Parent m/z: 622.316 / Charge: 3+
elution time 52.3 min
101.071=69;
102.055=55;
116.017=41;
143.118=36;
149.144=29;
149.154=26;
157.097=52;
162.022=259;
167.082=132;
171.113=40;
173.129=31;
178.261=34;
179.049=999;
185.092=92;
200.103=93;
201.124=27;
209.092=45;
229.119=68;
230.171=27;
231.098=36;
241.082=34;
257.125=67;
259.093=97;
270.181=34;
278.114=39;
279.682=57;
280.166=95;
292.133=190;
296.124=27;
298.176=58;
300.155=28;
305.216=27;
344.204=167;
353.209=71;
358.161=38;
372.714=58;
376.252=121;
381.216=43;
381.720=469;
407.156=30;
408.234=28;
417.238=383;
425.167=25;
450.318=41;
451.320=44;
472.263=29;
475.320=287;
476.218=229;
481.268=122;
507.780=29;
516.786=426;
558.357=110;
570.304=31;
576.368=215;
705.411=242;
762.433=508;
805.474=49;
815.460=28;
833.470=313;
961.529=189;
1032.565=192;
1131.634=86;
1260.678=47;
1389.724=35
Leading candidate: [+304.2071]-AVTEGAQAVEEPSIC[+57.0215]
Estimated confidence: secure, 99%
Other possibilities: -
Theoretical neutral mass: 1863.9209 Da; Intensity explained: 66%; Bond coverage: 13 of 14; Protein: NADH-ubiquinone oxidoreductase 75 kDa subunit, mitochondrial (Ndufs1, Q91VD9); Taxon: Mus musculus; Neutral mass: 1863.926 Da; Stretches of unproven order: P12-S13
Fragment annotation: 179.049 y1 | 762.433 b5 | 833.470 b6 | 475.320 b2 | 705.411 b4 | 476.218 y4 | 576.368 b3 | 1032.565 b8 | 292.133 y2 | 961.529 b7 | 167.082 internal PS-H2O | 376.252 b1 | 558.357 b3-H2O | 259.093 internal EE | 280.166 internal PSI-H2O | 200.103 internal AQ | 185.092 internal PS | 1131.634 b9 | 101.071 imm Q | 229.119 internal VE | 257.125 internal GAQ | 298.176 internal PSI | 102.055 imm E | 157.097 internal PS-CO | 805.474 a6 | 1260.678 b10 | 171.113 internal AV | 358.161 internal VEE | 231.098 internal TE | 143.118 internal AV-CO | 1389.724 b11 | 241.082 internal EE-H2O | 173.129 internal VT-CO | 300.155 internal AVE | 815.460 b6-H2O | 201.124 internal VT | 305.216 whole tag

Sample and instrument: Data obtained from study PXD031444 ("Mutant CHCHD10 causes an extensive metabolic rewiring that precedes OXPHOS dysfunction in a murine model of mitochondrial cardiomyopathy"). The specimen is from Mus musculus. Experimental condition: material: heart. Digest: trypsin. The spectra come from Orbitrap Fusion Lumos, and fragmentation was by HCD.